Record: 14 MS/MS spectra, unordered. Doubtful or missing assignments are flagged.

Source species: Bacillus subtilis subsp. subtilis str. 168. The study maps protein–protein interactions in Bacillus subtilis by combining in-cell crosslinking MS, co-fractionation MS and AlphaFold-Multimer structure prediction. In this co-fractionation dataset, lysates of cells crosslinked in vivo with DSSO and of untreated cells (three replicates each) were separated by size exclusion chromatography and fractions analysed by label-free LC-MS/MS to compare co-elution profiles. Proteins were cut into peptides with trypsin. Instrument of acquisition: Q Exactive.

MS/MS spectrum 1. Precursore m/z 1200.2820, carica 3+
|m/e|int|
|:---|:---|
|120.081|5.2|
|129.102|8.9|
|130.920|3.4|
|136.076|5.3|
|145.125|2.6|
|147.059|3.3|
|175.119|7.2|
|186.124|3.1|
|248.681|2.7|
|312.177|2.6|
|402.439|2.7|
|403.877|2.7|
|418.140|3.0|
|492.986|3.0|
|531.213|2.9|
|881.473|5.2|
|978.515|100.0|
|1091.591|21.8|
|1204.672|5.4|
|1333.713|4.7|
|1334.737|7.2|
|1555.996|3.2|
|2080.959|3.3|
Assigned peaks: y(1) 175.119, y(2) 312.177, y(7) 881.473, y(8) 978.515, y(9) 1091.591, y(10) 1204.672, y(11) 1333.713, b(2) 186.124, internal C[+71.0371]DQ 418.140, imm F 120.081, imm Y 136.076
Assignment: GKLEFLSQDDYVQLVC[+71.0371]DQLEIIPPEMIVHR (prob. 90%)
Measured neutral mass: 3597.824 Da

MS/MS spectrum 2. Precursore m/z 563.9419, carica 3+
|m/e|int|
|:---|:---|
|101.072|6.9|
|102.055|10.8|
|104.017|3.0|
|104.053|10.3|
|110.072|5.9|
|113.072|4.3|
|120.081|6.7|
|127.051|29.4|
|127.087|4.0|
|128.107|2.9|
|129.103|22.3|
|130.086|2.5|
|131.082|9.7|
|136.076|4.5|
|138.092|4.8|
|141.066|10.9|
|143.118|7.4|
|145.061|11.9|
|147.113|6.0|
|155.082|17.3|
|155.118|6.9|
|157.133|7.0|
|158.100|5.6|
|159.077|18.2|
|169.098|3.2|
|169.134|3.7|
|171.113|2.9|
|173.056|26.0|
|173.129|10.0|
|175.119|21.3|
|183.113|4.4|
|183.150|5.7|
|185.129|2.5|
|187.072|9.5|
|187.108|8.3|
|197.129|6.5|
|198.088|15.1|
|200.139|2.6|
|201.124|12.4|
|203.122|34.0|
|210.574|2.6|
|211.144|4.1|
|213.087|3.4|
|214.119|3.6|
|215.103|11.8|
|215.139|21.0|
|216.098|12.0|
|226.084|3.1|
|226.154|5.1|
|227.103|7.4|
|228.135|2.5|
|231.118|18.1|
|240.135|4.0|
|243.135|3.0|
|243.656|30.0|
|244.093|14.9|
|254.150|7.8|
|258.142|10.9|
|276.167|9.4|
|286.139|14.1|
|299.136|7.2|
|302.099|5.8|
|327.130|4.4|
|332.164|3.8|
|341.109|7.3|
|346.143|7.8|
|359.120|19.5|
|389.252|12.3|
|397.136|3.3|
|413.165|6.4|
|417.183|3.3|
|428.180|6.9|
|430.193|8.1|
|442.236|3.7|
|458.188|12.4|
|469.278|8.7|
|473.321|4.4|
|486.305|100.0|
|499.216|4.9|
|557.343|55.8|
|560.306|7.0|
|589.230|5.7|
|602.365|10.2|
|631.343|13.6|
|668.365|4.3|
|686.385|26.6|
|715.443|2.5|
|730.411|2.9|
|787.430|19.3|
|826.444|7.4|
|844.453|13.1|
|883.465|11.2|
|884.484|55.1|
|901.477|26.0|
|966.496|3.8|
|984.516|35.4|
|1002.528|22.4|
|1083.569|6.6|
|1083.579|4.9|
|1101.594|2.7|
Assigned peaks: y(1) 175.119, y(2) 276.167, y(3) 389.252, y(4) 486.305, y(4)²⁺ 243.656, y(5) 557.343, y(6) 686.385, y(7) 787.430, y(8) 844.453, y(9) 901.477, y(10) 1002.528, y(11) 1101.594, b(2) 173.056, b(3) 244.093, b(4) 359.120, b(5) 458.188, b(6) 589.230, y(4)-NH3 469.278, y(8)-H2O 826.444, y(9)-H2O 883.465, y(9)-H2O²⁺ 442.236, y(10)-H2O 984.516, y(11)-H2O 1083.579, b(3)-H2O 226.084, b(4)-H2O 341.109, a(2) 145.061, a(3) 216.098, a(5) 430.193, internal TG-CO 131.082, internal TG-H2O 141.066, internal TG 159.077, internal AP 169.098, internal VT-CO 173.129, internal VT-H2O 183.113, internal PL-CO 183.150, internal DA 187.072, internal DV-CO 187.108, internal LT-H2O 197.129, internal VT 201.124, internal VM-CO 203.122, internal PL 211.144, internal DV 215.103, internal LT 215.139, internal VM 231.118, internal ADV 286.139, internal DAD 302.099, internal MVT 332.164, internal DVM 346.143, internal ADVM 417.183, imm E 102.055, imm M 104.053
Assignment: GDADVMVTGGTEAPLTR (prob. 99%)
Calculated mass: 1688.8039 Da; Share of listed intensity explained: 68%; Measured neutral mass: 1688.804 Da

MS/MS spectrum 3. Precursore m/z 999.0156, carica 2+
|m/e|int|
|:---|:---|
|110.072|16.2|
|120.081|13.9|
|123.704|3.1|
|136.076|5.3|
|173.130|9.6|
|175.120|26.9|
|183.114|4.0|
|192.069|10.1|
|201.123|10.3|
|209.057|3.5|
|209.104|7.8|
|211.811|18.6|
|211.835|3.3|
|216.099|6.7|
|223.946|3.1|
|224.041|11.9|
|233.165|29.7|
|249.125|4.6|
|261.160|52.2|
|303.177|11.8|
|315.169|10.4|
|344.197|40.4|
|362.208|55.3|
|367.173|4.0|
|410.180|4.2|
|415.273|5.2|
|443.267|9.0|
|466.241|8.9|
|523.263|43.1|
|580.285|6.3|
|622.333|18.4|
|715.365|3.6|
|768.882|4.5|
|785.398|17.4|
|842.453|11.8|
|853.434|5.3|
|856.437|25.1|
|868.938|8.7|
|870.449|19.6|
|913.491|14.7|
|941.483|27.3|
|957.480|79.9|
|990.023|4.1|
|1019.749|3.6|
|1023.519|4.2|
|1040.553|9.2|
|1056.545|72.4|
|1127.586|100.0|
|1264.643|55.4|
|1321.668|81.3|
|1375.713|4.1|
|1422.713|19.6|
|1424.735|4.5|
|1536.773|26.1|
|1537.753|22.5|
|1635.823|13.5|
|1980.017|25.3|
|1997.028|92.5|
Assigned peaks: y(1) 175.120, y(2) 303.177, y(3) 466.241, y(4) 523.263, y(5) 622.333, y(6) 785.398, y(7) 856.437, y(8) 957.480, y(9) 1056.545, y(10) 1127.586, y(11) 1264.643, y(12) 1321.668, y(13) 1422.713, y(14)²⁺ 768.882, y(15) 1635.823, y(16)²⁺ 868.938, b(2) 261.160, b(3) 362.208, b(8) 870.449, b(9) 941.483, b(10) 1040.553, b(13) 1375.713, b(3)-H2O 344.197, b(4)-H2O 443.267, b(10)-NH3 1023.519, a(2) 233.165, a(8) 842.453, a(9) 913.491, parent 1997.028, internal TV-CO 173.130, internal TV-H2O 183.114, internal TV 201.123, internal HA 209.104, internal NT 216.099, internal FT 249.125, internal TVN 315.169, internal TGHA 367.173, internal NTGH 410.180, imm H 110.072, imm F 120.081, imm Y 136.076
Assignment: LFTVNTGHAVTAYVGYQR (prob. 99%)
Calculated mass: 1996.0167 Da; Share of listed intensity explained: 87%; Measured neutral mass: 1996.017 Da

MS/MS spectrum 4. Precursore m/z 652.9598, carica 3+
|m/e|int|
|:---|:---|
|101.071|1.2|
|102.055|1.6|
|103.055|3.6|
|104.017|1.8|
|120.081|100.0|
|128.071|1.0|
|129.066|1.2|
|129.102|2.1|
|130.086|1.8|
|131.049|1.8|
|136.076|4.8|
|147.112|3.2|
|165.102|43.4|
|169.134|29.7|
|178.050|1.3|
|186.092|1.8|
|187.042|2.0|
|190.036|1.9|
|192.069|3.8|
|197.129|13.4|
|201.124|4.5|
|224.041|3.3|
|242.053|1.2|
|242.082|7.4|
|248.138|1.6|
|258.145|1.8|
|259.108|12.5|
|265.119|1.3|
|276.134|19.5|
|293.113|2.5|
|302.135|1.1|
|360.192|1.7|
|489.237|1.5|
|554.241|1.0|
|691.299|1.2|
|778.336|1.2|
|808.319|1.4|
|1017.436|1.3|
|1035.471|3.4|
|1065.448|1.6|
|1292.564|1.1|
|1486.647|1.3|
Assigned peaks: y(1) 147.112, b(2) 276.134, b(8) 1065.448, y(1)-H2O 129.102, y(1)-NH3 130.086, b(2)-NH3 259.108, a(2) 248.138, imm E 102.055, imm F 120.081, imm Y 136.076
Assignment: M[+15.9949]KAFSC[+71.0371]YFIC[+71.0371]ETNNK (prob. 60%); alternatively something else (prob. 40%)
Measured neutral mass: 1955.858 Da

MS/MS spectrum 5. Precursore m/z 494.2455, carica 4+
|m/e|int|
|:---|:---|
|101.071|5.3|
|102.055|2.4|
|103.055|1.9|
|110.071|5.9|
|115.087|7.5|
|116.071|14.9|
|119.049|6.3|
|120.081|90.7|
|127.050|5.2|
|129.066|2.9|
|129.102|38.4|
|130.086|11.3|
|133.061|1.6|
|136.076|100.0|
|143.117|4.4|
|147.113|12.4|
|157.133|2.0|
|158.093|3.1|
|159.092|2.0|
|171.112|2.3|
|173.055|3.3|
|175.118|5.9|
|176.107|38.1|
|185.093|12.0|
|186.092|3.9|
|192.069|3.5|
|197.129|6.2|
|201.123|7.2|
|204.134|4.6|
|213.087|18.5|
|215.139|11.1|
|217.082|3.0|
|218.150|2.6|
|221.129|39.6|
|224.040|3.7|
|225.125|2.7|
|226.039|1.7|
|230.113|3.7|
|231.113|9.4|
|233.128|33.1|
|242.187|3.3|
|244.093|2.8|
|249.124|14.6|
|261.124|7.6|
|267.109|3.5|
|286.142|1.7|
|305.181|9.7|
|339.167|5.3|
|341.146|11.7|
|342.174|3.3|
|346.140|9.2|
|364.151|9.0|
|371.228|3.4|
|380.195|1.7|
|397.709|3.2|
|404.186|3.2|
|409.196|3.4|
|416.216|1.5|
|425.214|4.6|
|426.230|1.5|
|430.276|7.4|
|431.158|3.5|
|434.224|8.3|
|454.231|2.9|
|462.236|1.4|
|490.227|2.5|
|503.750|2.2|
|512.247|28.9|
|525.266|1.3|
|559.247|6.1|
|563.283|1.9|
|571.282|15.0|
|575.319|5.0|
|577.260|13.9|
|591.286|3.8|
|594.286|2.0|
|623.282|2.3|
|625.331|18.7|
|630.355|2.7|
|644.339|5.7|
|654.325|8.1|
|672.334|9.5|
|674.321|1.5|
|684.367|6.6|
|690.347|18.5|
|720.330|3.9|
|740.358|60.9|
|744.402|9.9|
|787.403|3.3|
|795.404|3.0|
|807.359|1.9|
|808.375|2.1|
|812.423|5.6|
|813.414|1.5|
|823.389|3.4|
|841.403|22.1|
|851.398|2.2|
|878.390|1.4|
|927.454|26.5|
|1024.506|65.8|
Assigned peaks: y(1) 147.113, y(2) 218.150, y(3) 305.181, y(4) 434.224, y(5) 571.282, y(5)²⁺ 286.142, y(6) 684.367, y(7) 812.423, y(8) 927.454, y(9) 1024.506, y(9)³⁺ 342.174, y(10)²⁺ 594.286, b(2) 242.187, b(3) 371.228, b(5) 575.319, b(6) 690.347, b(7) 787.403, y(1)-H2O 129.102, y(1)-NH3 130.086, y(2)-NH3 201.123, y(4)-H2O 416.216, y(7)-NH3 795.404, y(7)-H2O²⁺ 397.709, y(9)-H2O²⁺ 503.750, y(13)-NH3²⁺ 720.330, b(6)-H2O 672.334, internal GD 173.055, internal DP-CO 185.093, internal DP 213.087, internal ES 217.082, internal PY-CO 233.128, internal DQ 244.093, internal PY 261.124, internal HE 267.109, internal PDQ 341.146, internal LHE 380.195, internal PDQL 454.231, internal KEFG 462.236, internal PDQLH 591.286, imm Q 101.071, imm E 102.055, imm H 110.071, imm F 120.081, imm Y 136.076
Assignment: IKEFGDPYPDQLHESAK (prob. 99%)
Calculated mass: 1972.9531 Da; Share of listed intensity explained: 56%; Measured neutral mass: 1972.953 Da

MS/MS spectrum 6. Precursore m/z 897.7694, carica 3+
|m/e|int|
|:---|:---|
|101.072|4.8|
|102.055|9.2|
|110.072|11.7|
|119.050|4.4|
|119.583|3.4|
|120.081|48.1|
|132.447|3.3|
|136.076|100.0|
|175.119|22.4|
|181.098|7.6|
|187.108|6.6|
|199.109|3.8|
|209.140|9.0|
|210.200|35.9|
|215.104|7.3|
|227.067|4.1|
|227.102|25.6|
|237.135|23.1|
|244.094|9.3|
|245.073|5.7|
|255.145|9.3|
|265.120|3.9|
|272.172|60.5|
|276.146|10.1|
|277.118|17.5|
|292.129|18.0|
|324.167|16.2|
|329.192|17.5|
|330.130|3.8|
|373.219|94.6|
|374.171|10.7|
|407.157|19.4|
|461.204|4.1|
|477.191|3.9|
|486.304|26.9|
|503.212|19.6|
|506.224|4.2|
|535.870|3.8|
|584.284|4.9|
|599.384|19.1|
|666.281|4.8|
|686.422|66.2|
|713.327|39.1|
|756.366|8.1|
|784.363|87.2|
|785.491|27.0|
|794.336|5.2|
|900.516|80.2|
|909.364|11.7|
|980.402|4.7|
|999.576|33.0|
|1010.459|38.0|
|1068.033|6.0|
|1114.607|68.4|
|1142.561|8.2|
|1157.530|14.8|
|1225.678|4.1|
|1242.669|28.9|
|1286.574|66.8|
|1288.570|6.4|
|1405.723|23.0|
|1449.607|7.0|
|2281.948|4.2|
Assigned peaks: y(1) 175.119, y(2) 272.172, y(3) 373.219, y(4) 486.304, y(5) 599.384, y(6) 686.422, y(7) 785.491, y(8) 900.516, y(9) 999.576, y(10) 1114.607, y(11) 1242.669, y(12) 1405.723, b(2) 237.135, b(3) 324.167, b(5) 584.284, b(6) 713.327, b(7) 784.363, b(9) 1010.459, b(10) 1157.530, b(11) 1286.574, y(2)-NH3 255.145, a(2) 209.140, a(7) 756.366, internal TP-H2O 181.098, internal VS 187.108, internal TP 199.109, internal DV 215.104, internal PE 227.102, internal QD 244.094, internal EF 277.118, internal YQ 292.129, internal DVD 330.130, internal PEF 374.171, internal YQD 407.157, internal PYEA 461.204, internal PEFE 503.212, internal YQDV 506.224, internal PEFEY 666.281, internal PEFEYQ 794.336, imm Q 101.072, imm E 102.055, imm H 110.072, imm F 120.081, imm Y 136.076
Assignment: HVSPYEAPEFEYQDVDVSLITPR (prob. 99%)
Calculated mass: 2690.2864 Da; Share of listed intensity explained: 89%; Measured neutral mass: 2690.286 Da

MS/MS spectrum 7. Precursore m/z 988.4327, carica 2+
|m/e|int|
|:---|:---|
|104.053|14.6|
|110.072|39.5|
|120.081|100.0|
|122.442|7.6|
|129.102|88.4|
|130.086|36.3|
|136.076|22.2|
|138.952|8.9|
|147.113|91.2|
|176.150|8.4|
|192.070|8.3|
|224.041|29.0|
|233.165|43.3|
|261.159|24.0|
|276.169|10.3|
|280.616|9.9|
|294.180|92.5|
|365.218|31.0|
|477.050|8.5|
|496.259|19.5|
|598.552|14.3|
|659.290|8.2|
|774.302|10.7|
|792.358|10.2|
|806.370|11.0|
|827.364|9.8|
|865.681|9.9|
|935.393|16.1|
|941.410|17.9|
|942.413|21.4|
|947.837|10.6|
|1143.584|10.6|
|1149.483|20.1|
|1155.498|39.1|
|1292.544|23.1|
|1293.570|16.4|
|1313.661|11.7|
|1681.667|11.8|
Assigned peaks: y(1) 147.113, y(1)-H2O 129.102, y(1)-NH3 130.086
Assignment: KEDQKNEQNQEDNNDK (prob. 60%); alternatively something else (prob. 40%)
Measured neutral mass: 1974.851 Da

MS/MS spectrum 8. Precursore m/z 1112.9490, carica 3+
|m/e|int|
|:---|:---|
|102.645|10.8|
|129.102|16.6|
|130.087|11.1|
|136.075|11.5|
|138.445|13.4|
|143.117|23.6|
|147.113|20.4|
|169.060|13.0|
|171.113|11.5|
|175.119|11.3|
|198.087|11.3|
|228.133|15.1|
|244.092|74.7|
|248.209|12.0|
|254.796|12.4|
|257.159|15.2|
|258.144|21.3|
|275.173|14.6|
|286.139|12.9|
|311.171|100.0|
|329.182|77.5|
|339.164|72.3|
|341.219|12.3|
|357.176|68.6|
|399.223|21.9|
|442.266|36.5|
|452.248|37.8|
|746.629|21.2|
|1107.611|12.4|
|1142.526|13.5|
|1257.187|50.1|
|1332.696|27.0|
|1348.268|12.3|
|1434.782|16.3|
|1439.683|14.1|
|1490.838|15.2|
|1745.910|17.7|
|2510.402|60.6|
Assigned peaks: y(1) 147.113, y(2) 275.173, y(25)²⁺ 1348.268, y(28)²⁺ 1490.838, b(3) 244.092, b(4) 357.176, y(1)-H2O 129.102, y(1)-NH3 130.087, y(2)-H2O 257.159, y(2)-NH3 258.144, b(2)-H2O 169.060, b(4)-H2O 339.164, b(5)-H2O 452.248, a(4) 329.182, internal GGI 228.133, internal LGD 286.139, internal GGIL 341.219, internal ILGD 399.223, internal SLIQ 442.266
Assignment: EGGILGDLAPTLLDLLGVEKPKEMTGTSLIQK (prob. 60%); alternatively something else (prob. 40%)
Measured neutral mass: 3335.825 Da

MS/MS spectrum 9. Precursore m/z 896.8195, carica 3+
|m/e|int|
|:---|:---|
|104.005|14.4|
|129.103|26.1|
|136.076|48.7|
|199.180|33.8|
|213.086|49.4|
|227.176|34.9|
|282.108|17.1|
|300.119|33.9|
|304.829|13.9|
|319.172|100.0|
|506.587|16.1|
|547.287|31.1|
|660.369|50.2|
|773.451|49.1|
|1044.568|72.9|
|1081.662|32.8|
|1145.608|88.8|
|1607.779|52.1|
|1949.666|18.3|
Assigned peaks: y(3) 319.172, y(5) 547.287, y(6) 660.369, y(7) 773.451, y(10) 1044.568, y(11) 1145.608, y(15) 1607.779, b(2) 227.176, b(10) 1081.662, a(2) 199.180, internal PD 213.086, internal PDS-H2O 282.108, internal PDS 300.119, imm Y 136.076
Assignment: LLLKQEGISVPDSYTGDVILLDGSR (prob. 90%)
Calculated mass: 2687.4382 Da; Share of listed intensity explained: 89%; Measured neutral mass: 2687.437 Da

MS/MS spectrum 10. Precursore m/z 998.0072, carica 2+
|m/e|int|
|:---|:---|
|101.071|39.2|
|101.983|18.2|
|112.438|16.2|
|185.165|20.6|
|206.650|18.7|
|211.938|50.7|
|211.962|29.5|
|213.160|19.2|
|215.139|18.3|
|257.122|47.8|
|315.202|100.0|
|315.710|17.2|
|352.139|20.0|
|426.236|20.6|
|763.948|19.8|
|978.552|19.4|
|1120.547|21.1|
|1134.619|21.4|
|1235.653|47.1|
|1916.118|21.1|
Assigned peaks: y(3) 315.202, y(10) 1134.619, y(11) 1235.653, y(4)-H2O 426.236, a(2) 215.139, imm Q 101.071
Assignment: IEQQNFTLSIETFEPAK (prob. 60%); alternatively something else (prob. 40%)
Measured neutral mass: 1994.000 Da

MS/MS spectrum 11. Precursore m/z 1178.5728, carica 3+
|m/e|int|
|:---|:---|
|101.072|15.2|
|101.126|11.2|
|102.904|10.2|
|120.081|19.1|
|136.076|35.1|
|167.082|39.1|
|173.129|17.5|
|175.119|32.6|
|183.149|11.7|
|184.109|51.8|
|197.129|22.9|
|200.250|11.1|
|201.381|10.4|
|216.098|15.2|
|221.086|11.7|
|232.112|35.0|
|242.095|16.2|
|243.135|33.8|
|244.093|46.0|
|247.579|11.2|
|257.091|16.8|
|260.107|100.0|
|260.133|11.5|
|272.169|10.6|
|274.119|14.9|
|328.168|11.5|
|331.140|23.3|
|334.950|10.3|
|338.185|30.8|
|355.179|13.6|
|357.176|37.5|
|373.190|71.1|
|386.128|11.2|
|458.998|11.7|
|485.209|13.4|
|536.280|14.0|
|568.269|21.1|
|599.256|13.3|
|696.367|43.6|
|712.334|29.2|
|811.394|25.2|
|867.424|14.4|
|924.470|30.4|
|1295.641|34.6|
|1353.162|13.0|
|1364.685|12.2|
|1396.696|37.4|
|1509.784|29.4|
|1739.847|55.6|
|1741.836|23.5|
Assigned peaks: y(1) 175.119, y(2) 338.185, y(4) 568.269, y(5) 696.367, y(6) 811.394, y(7) 924.470, y(10) 1295.641, y(11) 1396.696, y(12) 1509.784, y(14) 1739.847, b(2) 260.107, b(3) 373.190, b(2)-H2O 242.095, b(3)-H2O 355.179, b(4)-NH3 485.209, b(5)-NH3 599.256, b(6)-NH3 712.334, a(1) 101.072, a(2) 232.112, internal TN 216.098, internal IE 243.135, internal EN 244.093, internal IEN 357.176, imm Y 136.076
Assignment: QMIENLTNMQDYLSITELTEEILDKTEYR (prob. 90%)
Calculated mass: 3532.6953 Da; Share of listed intensity explained: 66%; Measured neutral mass: 3532.697 Da

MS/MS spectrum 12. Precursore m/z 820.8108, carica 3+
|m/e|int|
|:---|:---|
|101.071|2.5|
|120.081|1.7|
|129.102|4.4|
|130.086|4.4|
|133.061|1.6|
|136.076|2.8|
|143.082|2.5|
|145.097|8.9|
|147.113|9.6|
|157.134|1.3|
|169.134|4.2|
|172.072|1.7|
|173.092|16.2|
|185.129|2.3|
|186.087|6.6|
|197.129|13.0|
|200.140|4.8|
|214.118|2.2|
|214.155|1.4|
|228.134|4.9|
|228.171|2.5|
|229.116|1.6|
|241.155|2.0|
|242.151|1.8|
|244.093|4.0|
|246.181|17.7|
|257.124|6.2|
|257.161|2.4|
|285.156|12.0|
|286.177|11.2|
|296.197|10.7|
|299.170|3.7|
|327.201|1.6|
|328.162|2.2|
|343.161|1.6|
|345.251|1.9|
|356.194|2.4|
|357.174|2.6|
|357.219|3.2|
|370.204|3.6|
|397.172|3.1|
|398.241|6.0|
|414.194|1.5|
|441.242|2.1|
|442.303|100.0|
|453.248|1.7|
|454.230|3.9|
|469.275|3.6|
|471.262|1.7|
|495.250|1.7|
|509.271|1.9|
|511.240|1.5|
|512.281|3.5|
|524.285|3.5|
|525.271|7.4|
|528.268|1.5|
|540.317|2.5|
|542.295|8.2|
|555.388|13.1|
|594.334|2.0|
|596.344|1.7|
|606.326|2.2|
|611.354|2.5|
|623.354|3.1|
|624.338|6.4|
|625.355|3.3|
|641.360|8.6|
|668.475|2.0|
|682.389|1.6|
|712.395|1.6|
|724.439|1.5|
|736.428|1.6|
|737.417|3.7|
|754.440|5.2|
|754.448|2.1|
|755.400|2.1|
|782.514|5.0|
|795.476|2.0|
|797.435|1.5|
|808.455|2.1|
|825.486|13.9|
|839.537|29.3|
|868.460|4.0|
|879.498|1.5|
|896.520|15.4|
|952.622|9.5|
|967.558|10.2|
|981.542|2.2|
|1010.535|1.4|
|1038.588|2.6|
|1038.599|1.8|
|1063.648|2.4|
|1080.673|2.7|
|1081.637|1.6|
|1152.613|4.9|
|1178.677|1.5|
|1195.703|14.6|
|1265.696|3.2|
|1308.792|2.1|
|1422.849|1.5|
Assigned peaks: y(1) 147.113, y(2) 246.181, y(3) 345.251, y(4) 442.303, y(5) 555.388, y(6) 668.475, y(7) 782.514, y(8) 839.537, y(9) 952.622, y(10) 1080.673, y(11) 1195.703, y(12) 1308.792, y(13) 1422.849, b(2) 173.092, b(3) 286.177, b(4) 357.219, b(5) 471.262, b(6) 542.295, b(7) 641.360, b(8) 754.448, b(9) 825.486, b(10) 896.520, b(11) 967.558, b(12) 1038.599, y(1)-H2O 129.102, y(1)-NH3 130.086, y(2)-H2O 228.171, y(10)-NH3 1063.648, y(11)-NH3 1178.677, b(5)-H2O 453.248, b(5)-NH3 454.230, b(6)-H2O 524.285, b(6)-NH3 525.271, b(7)-H2O 623.354, b(7)-NH3 624.338, b(8)-H2O 736.428, b(8)-NH3 737.417, b(9)-NH3 808.455, b(10)-NH3 879.498, a(2) 145.097, internal AA 143.082, internal AL-CO 157.134, internal PV-CO 169.134, internal GN 172.072, internal AL 185.129, internal AN 186.087, internal PV 197.129, internal NI-CO 200.140, internal AAA 214.118, internal QL-CO 214.155, internal NI 228.134, internal QL 242.151, internal DQ 244.093, internal ANA 257.124, internal NAV 285.156, internal PVV 296.197, internal LAN 299.170, internal IAAA 327.201, internal AAAN 328.162, internal NID 343.161, internal ANAV 356.194, internal NAVI 398.241, imm Q 101.071
Assignment: TALANAVIAAAANIDQLGNIIPVVK (prob. 99%)
Calculated mass: 2459.4112 Da; Share of listed intensity explained: 84%; Measured neutral mass: 2459.411 Da

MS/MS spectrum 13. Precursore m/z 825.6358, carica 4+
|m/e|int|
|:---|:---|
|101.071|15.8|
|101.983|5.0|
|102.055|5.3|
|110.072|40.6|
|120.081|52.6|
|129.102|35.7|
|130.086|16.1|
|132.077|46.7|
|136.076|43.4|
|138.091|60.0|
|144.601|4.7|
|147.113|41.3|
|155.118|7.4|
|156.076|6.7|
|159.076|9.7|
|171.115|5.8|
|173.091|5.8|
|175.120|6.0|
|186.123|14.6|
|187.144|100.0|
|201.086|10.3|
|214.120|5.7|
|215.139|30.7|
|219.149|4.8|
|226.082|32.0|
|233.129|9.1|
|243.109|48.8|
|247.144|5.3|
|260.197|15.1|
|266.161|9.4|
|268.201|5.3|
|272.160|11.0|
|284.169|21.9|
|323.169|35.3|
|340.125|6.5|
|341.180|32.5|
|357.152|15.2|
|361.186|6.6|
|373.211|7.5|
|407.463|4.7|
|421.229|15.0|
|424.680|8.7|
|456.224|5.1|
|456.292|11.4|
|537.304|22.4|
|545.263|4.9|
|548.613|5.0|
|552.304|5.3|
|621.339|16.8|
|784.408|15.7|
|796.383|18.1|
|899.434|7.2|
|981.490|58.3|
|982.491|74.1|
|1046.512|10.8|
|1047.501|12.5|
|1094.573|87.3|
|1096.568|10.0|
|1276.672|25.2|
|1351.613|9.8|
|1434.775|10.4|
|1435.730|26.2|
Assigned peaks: y(1) 147.113, y(2) 284.169, y(3) 421.229, y(5) 621.339, y(6) 784.408, y(7) 899.434, y(8) 1046.512, b(2) 243.109, b(3) 357.152, b(4) 456.224, y(1)-H2O 129.102, y(1)-NH3 130.086, y(2)-H2O 266.161, b(2)-NH3 226.082, b(3)-NH3 340.125, internal NVF 361.186, imm Q 101.071, imm E 102.055, imm H 110.072, imm F 120.081, imm Y 136.076
Assignment: NQNVFVQHYIDGKEEMSSFFDYSIHHK (prob. 90%)
Calculated mass: 3298.5142 Da; Share of listed intensity explained: 35%; Measured neutral mass: 3298.514 Da

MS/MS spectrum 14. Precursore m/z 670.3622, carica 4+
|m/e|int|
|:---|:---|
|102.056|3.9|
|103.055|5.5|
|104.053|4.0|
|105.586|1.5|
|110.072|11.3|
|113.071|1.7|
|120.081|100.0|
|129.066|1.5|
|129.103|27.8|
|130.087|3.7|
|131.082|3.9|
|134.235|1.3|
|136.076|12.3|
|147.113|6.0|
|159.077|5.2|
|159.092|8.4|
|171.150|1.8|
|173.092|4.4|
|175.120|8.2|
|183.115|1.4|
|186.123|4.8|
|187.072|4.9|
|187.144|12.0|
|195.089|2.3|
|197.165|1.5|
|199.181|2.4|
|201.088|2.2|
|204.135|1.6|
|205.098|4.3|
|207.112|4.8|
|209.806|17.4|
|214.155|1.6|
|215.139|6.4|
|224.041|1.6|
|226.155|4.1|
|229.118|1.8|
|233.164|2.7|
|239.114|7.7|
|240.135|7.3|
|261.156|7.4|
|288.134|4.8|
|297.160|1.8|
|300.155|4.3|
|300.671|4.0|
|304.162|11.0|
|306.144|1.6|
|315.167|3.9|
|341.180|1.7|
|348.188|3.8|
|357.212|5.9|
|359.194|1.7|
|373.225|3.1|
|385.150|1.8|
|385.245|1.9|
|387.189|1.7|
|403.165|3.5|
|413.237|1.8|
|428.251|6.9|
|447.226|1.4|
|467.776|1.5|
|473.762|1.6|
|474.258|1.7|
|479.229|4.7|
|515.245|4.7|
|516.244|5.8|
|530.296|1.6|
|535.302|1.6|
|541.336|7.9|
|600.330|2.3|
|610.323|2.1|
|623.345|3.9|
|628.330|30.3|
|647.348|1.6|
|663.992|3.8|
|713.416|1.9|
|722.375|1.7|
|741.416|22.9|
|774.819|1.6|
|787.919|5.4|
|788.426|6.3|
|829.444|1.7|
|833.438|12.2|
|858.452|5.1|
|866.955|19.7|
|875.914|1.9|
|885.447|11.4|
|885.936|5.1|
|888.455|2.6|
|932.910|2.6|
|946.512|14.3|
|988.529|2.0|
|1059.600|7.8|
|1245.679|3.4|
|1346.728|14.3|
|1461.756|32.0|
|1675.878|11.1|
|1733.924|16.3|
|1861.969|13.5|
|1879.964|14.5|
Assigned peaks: y(1) 147.113, y(2) 261.156, y(2)²⁺ 131.082, y(8) 946.512, y(8)²⁺ 473.762, b(11)²⁺ 647.348, y(1)-H2O 129.103, y(1)-NH3 130.087, b(15)-NH3²⁺ 858.452, imm M 104.053, imm Y 136.076
Assignment: TTVAILYM[Oxidation]RDIVDPKIVQDVMNK (prob. 50%); alternatively something else (prob. 50%)
Measured neutral mass: 2677.420 Da